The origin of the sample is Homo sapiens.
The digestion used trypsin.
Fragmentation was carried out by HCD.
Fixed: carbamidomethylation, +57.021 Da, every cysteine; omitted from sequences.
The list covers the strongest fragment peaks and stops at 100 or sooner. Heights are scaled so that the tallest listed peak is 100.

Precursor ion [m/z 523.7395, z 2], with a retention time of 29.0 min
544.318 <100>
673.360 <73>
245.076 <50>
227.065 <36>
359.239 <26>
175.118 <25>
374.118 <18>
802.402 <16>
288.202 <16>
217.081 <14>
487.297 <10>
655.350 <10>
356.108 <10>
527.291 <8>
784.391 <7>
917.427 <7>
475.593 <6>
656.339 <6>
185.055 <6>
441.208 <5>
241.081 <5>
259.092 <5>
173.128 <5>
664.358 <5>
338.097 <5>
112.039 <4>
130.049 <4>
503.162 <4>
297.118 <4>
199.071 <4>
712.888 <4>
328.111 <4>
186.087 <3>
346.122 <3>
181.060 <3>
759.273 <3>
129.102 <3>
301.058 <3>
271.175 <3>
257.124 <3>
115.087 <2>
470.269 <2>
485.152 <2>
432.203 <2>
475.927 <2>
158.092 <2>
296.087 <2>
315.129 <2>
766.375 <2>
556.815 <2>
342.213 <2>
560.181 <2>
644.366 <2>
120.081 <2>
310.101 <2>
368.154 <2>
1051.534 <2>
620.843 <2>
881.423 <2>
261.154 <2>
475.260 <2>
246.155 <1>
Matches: {"(+42.01)-SDEEGQALR": "99%"}
Intensity explained: 85%
Bonds covered: 8 of 8
Stretches of unproven order: none
Interpreted peaks:
* 544.32 = y5
* 673.36 = y6
* 245.08 = b2
* 227.07 = b2-H2O
* 359.24 = y3
* 175.12 = y1
* 374.12 = b3
* 802.40 = y7
* 288.20 = y2
* 217.08 = a2
* 487.30 = y4
* 655.35 = y6-H2O
* 356.11 = b3-H2O
* 527.29 = y5-NH3
* 784.39 = y7-H2O
* 917.43 = y8
* 656.34 = y6-NH3
* 241.08 = internal EE-H2O
* 259.09 = internal EE
* 130.05 = b1
* 503.16 = b4
* 297.12 = internal EGQ-H2O
* 186.09 = internal GQ
* 346.12 = a3
* 759.27 = b7
* 271.18 = y2-NH3
* 257.12 = internal GQA
* 470.27 = y4-NH3
* 485.15 = b4-H2O
* 158.09 = y1-NH3
* 315.13 = internal EGQ
* 342.21 = y3-NH3
* 560.18 = b5